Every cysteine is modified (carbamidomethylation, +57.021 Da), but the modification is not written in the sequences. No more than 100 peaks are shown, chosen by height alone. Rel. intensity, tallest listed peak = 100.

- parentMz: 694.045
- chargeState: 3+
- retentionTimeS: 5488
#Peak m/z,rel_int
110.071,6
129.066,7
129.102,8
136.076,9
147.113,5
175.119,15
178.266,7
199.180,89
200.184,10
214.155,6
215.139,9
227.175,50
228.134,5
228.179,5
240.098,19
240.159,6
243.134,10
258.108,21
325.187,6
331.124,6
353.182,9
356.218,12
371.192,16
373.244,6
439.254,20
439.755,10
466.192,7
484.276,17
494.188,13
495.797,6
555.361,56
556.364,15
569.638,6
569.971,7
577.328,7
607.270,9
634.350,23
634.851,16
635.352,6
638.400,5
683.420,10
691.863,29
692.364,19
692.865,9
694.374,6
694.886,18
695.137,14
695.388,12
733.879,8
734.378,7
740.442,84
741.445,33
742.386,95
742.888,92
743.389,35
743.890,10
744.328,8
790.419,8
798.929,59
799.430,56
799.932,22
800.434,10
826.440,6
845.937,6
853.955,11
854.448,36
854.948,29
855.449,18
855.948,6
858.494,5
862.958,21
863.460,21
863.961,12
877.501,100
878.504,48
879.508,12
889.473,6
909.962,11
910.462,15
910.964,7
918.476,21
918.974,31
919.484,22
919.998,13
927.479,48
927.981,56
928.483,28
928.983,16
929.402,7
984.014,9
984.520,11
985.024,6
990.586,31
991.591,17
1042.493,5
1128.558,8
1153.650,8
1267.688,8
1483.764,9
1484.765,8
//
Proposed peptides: {"LLEQITDNYIHGQPGILR": "very high, 99%"}
Mods: none; Calculated mass: 2079.1113 Da; Protein match: GTPase-activating protein GYP1 (GYP1, Q08484); Species: Saccharomyces cerevisiae; Observed mass: 2079.113 Da; Order not fixed by the main ion series: P14-L17
Peak annotations: 110.071 immonium H, 136.076 immonium Y, 175.119 y1, 199.180 a2, 200.184 a2 M+1, 215.139 int. IT, 227.175 b2, 228.179 b2 M+1, 240.098 int. EQ-H2O, 243.134 int. LE, 258.108 int. EQ, 331.124 int. TDN, 353.182 int. LEQ-H2O, 356.218 b3, 371.192 int. LEQ, 439.254 y8++, 439.755 y8++ M+1, 484.276 b4, 494.188 int. TDNY, 495.797 y9++, 555.361 y5, 556.364 y5 M+1, 577.328 y10++, 634.350 y11++, 634.851 y11++ M+1, 635.352 y11++ M+2, 683.420 y6, 691.863 y12++, 692.364 y12++ M+1, 692.865 y12++ M+2, 733.879 y13-NH3++, 734.378 y13-NH3++ M+1, 740.442 y7, 741.445 y7 M+1, 742.386 y13++, 742.888 y13++ M+1, 743.389 y13++ M+2, 743.890 y13++ M+3, 790.419 y14-NH3++, 798.929 y14++, 799.430 y14++ M+1, 799.932 y14++ M+2, 800.434 y14++ M+3, 853.955 y15-H2O++, 854.448 y15-NH3++, 854.948 y15-NH3++ M+1, 855.449 y15-NH3++ M+2, 855.948 y15-NH3++ M+3, 862.958 y15++, 863.460 y15++ M+1, 863.961 y15++ M+2, 877.501 y8, 878.504 y8 M+1, 879.508 y8 M+2, 918.476 y16-H2O++, 918.974 y16-NH3++, 927.479 b8, 928.483 b8 M+1, 984.014 y17++, 984.520 y17++ M+1, 985.024 y17++ M+2, 990.586 y9, 991.591 y9 M+1, 1153.650 y10, 1267.688 y11, 1483.764 y13, 1484.765 y13 M+1

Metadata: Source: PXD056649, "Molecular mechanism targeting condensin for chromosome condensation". Source species: Saccharomyces cerevisiae. The sample: material: recombinant full-length Sgo1 with condensin holo-complex; treatment: BS3 crosslinking; extract: gel band, GluC then trypsin digest. The digesting enzyme was trypsin. Spectra were acquired on Orbitrap Fusion Lumos.